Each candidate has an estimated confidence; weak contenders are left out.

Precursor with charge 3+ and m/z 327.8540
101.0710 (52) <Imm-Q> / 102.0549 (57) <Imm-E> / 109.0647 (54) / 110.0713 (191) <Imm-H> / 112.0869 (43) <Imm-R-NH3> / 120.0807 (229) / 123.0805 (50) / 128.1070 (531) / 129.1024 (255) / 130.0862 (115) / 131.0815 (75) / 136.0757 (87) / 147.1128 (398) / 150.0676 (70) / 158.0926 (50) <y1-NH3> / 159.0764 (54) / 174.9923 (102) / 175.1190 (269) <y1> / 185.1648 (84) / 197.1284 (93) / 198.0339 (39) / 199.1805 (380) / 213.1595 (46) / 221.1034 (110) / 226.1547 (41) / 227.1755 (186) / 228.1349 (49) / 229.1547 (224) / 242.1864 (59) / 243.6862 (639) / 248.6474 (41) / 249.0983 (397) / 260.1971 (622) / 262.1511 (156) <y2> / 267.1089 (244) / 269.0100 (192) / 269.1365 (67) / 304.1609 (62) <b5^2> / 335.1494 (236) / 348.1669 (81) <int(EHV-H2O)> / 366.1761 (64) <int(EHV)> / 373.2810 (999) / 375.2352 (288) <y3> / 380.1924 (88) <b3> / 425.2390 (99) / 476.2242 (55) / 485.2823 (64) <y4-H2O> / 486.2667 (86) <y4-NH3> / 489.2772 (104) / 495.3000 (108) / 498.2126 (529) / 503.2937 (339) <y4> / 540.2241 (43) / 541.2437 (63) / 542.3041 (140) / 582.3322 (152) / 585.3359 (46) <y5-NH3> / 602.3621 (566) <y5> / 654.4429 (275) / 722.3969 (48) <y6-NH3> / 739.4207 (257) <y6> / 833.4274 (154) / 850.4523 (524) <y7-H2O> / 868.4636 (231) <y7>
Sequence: IEHVQLSR
Estimated probability: 0.99
Other possibilities: none found
Elemental formula: C42H72N14O13
Calculated monoisotopic mass: 980.5403 Da
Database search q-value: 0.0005
Residues the ladder does not order: none

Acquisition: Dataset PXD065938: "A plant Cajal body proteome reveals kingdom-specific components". Sampled organism(s): Nicotiana benthamiana. Conditions of this sample: material: leaf nuclear fractions and isolated Cajal bodies; extract: fluorescence-activated sorted nuclei and particles, crosslink reversed; method: label-free, Orbitrap Exploris 480, top20 HCD; pooled peak list. Proteolytic enzyme: trypsin. Multiply charged fragments may be listed at their singly charged m/z, since the data were charge-deconvoluted.